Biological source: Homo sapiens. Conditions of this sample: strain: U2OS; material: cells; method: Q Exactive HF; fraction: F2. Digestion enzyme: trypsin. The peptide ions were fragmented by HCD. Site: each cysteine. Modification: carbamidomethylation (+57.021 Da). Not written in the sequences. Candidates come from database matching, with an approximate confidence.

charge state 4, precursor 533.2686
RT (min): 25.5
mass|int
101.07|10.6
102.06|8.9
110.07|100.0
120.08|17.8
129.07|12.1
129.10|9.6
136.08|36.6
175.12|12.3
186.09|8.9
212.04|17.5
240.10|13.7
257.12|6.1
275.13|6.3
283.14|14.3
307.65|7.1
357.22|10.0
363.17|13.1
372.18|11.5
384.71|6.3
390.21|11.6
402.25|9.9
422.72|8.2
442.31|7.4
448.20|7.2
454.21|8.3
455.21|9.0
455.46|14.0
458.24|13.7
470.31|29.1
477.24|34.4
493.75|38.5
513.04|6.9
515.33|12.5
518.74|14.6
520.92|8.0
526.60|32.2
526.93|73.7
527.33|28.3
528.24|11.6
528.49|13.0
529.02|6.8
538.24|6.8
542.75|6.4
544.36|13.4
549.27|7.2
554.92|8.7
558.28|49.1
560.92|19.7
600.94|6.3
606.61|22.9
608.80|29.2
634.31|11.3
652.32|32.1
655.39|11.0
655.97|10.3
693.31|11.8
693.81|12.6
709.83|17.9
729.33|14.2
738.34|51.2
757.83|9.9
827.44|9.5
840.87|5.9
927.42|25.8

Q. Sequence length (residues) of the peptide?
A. Length: 20 residues.

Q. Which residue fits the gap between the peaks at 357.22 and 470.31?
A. Spacing 113.09 -> leucine or isoleucine (L/I), residue mass 113.08.

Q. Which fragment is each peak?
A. 101.07 = immonium Q; 102.06 = immonium E; 175.12 = y1; 357.22 = b3; 422.72 = y7²⁺; 442.31 = a4; 458.24 = y8²⁺; 470.31 = b4; 493.75 = y9²⁺; 527.33 = b5; 549.27 = y10-H2O²⁺; 558.28 = y10²⁺; 608.80 = y11²⁺; 652.32 = y12²⁺; 655.39 = b6; 709.83 = y13²⁺; 729.33 = y14-H2O²⁺; 738.34 = y14²⁺; 827.44 = b8

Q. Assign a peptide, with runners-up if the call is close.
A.
* RLSLGQGDSTEAATEERGPR, 99%

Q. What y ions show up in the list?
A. y1, y7, y8, y9, y10, y11, y12, y13 and y14.